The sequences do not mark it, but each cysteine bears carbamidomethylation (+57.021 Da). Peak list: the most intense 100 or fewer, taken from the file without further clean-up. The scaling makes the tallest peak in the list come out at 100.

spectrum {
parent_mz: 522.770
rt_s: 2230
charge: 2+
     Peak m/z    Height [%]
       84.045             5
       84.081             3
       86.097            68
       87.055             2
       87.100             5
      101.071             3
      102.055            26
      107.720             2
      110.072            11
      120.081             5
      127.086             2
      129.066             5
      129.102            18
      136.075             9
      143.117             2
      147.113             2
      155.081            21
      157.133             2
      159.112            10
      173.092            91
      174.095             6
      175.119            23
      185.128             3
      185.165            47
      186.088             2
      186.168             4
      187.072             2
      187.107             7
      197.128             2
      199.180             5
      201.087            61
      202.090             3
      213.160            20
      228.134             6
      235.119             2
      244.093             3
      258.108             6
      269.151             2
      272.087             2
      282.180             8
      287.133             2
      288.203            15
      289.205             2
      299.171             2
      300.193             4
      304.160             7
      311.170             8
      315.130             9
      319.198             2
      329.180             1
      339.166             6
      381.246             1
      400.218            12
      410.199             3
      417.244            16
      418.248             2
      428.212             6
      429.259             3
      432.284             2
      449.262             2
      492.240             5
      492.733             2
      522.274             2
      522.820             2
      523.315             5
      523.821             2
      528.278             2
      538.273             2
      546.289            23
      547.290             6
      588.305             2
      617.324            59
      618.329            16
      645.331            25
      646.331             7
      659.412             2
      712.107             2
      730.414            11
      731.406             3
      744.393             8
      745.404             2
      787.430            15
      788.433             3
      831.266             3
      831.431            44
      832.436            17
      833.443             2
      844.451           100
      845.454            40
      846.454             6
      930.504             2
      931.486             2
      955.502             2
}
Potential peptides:
1. AEGGLAEIER 0.99
Mods: none; Matched intensity: 63%; Backbone bonds with an ion: 8 of 9; Protein match: Glutamine synthetase (A0A7M7IQ76); Protein positions: 271-280; Organism: Nasonia vitripennis; Precursor neutral mass: 1043.525 Da; Order taken from the database: A1-E2
Fragment annotation: y8 (844.45); a2 (173.09); immonium L/I (86.10); b2 (201.09); y5 (617.32); y8 isotope (845.45); immonium E (102.06); y4 (546.29); y1 (175.12); y3 (417.24); y5 isotope (618.33); y7 (787.43); y3-NH3 (400.22); y6 (730.41); b4 (315.13); y2 (304.16); internal GGL (228.13); y4 isotope (547.29); b3 (258.11); a2 isotope (174.10); y8 2nd isotope (846.45); b5 (428.21); immonium L/I isotope (87.10); immonium E-H2O (84.05); b5-H2O (410.20); internal EGG (244.09); b2 isotope (202.09); y7 isotope (788.43); internal LA (185.13); y4-H2O (528.28); internal GGLA (299.17); y2-NH3 (287.13); y3 isotope (418.25); internal LA-CO (157.13); internal EG (187.07)

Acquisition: Sampled organism(s): Nasonia vitripennis. Protein cleavage by trypsin. The mass spectrometer was Q Exactive HF.